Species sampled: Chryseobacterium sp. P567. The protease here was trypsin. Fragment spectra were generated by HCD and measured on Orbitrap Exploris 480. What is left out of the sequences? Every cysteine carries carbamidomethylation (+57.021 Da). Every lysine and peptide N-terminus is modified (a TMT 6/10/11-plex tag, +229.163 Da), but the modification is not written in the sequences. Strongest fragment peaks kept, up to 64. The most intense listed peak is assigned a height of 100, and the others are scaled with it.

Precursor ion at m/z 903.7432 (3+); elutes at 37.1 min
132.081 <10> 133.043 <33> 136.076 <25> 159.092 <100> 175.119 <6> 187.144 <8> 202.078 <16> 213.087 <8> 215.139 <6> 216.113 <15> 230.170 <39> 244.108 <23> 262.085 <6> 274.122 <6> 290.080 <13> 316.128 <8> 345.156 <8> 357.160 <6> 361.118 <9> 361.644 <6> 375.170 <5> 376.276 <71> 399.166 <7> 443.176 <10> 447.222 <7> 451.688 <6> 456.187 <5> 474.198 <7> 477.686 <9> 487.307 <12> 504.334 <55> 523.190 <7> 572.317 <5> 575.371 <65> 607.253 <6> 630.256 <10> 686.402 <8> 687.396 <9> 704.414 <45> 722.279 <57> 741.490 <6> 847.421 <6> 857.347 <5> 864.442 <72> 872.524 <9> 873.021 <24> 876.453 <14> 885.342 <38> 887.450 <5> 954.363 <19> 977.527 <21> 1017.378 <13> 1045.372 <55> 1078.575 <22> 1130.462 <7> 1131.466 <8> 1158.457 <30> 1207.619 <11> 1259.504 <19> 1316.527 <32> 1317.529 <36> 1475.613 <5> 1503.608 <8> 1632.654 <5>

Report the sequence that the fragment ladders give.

Converting the precursor at m/z 903.7432 (3+) to neutral mass gives 2708.208 Da.

For the y series, read from the C-terminus and start from water plus a proton (19.018):
y1 376.276: +357.258 = K(+229.16)
y2 504.334: +128.058 = Q
y3 575.371: +71.037 = A
y4 704.414: +129.043 = E
y5 864.442: +160.028 = C(+57.02)
y6 977.527: +113.085 = L/I
y7 1078.575: +101.048 = T
y8 1207.619: +129.044 = E
Delta mass, final y ion to intact peptide (MH+): 1501.60 = a gap that this step does not resolve

b ladder, starting at 1.007 for a proton, read from the N-terminus:
b2 447.222: +446.215 = a gap, perhaps C(+57.02) + G, after taking off the terminal +229.16
b3 607.253: +160.031 = C(+57.02)
b4 722.279: +115.026 = D
b5 885.342: +163.063 = Y
b6 1045.372: +160.030 = C(+57.02)
b7 1158.457: +113.085 = L/I
b8 1259.504: +101.047 = T
b9 1316.527: +57.023 = G

b 1316.527 plus y 1207.619 differs from the neutral mass plus two protons by 186.08 = W

Reading, N- to C-terminus: <446.215>CDYCLTGWETLCEAQK (unresolved stretches are given as masses). Mass does not tell L from I, so L stands for either.

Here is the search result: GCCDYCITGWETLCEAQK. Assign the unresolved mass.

- (+229.16)-GC(+57.02): calculated 446.215, observed 446.215
The peptide's calculated mass is 2708.211 Da.

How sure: high, 99%
What each peak is: [(376.28, "y1"), (504.33, "y2"), (575.37, "y3"), (704.41, "y4"), (864.44, "y5"), (977.53, "y6"), (1078.58, "y7"), (1207.62, "y8"), (447.22, "b2"), (607.25, "b3"), (722.28, "b4"), (885.34, "b5"), (1045.37, "b6"), (1158.46, "b7"), (1259.50, "b8"), (1316.53, "b9"), (487.31, "y2-NH3"), (686.40, "y4-H2O"), (847.42, "y5-NH3"), (857.35, "a5"), (1017.38, "a6"), (1130.46, "a7"), (187.14, "internal-IT-CO"), (215.14, "internal-IT"), (216.11, "internal-GW-CO"), (244.11, "internal-GW"), (262.09, "internal-CE-CO"), (274.12, "internal-CI"), (290.08, "internal-CE"), (316.13, "internal-WE"), (345.16, "internal-TGW"), (357.16, "internal-CIT-H2O"), (361.12, "internal-CEA"), (375.17, "internal-CIT"), (474.20, "internal-TGWE"), (133.04, "imm C(cam)"), (136.08, "imm Y"), (159.09, "imm W"), (230.17, "cleaved tag"), (1131.47, "a7 M+1"), (1317.53, "b9 M+1")]